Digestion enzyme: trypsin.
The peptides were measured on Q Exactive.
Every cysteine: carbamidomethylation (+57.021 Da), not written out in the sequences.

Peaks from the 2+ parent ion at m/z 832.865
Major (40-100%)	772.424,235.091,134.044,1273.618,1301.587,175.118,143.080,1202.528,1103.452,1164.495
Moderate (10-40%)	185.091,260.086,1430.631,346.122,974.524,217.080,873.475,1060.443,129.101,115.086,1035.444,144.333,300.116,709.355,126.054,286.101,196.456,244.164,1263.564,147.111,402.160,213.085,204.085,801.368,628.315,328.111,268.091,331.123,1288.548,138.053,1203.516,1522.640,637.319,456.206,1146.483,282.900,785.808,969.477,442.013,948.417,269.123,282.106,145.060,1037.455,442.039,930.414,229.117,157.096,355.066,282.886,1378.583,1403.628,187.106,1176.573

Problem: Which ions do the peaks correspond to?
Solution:
134.044	y1
235.091	y2
948.417	y8
1035.444	y9
1164.495	y10
1263.564	y11
1378.583	y12
1522.640	y14
143.080	b2
402.160	b5
1103.452	b11
1202.528	b12
1301.587	b13
1430.631	b14
217.080	y2-18
346.122	y3-18
930.414	y8-18
1146.483	y10-18
269.123	b4-18
115.086	a2
260.086	internal SGD
331.123	internal ASGD

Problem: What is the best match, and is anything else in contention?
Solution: AASGDVESDRDVVETD (prob. 99%)

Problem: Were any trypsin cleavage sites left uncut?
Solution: No cut occurred after R10, so the count is 1.